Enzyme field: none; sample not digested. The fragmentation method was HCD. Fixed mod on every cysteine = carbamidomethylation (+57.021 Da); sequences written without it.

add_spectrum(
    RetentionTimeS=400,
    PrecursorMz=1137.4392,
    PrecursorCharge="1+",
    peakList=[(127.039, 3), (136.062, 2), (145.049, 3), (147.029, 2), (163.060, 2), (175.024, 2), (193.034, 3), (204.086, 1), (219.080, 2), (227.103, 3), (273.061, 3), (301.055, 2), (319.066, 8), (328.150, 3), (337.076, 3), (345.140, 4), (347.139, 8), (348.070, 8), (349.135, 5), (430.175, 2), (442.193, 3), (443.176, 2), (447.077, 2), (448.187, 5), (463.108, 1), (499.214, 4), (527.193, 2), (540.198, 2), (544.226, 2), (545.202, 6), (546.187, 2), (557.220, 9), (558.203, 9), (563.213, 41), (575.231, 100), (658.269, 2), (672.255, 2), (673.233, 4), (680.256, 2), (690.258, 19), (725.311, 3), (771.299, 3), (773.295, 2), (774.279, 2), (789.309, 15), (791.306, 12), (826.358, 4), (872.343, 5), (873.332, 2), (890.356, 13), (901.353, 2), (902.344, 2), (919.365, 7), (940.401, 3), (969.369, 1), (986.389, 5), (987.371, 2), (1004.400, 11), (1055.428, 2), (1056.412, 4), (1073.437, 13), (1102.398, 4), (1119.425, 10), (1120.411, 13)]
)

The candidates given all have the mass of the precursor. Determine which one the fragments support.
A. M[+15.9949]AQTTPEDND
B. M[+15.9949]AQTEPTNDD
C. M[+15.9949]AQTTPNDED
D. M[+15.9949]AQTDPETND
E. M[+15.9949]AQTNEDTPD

M[+15.9949]AQTDPETND, choice D. b and y ions that find a matching peak: 8 for A, 7 for B, 7 for C, 12 for D and 7 for E.

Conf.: 99%
Labelled peaks: 349.135 is y3 | 575.231 is y5 | 690.258 is y6 | 791.306 is y7 | 919.365 is y8 | 219.080 is b2 | 347.139 is b3 | 448.187 is b4 | 563.213 is b5 | 789.309 is b7 | 890.356 is b8 | 1004.400 is b9 | 557.220 is y5-H2O | 558.203 is y5-NH3 | 673.233 is y6-NH3 | 773.295 is y7-H2O | 774.279 is y7-NH3 | 901.353 is y8-H2O | 902.344 is y8-NH3 | 499.214 is b5-CH4SO | 545.202 is b5-H2O | 546.187 is b5-NH3 | 725.311 is b7-CH4SO | 771.299 is b7-H2O | 826.358 is b8-CH4SO | 872.343 is b8-H2O | 873.332 is b8-NH3 | 940.401 is b9-CH4SO | 986.389 is b9-H2O | 987.371 is b9-NH3 | 1073.437 is precursor-CH4SO | 1119.425 is precursor-H2O | 1120.411 is precursor-NH3 | 227.103 is int PE | 328.150 is int PET | 345.140 is int QTD | 442.193 is int QTDP | 443.176 is int TDPE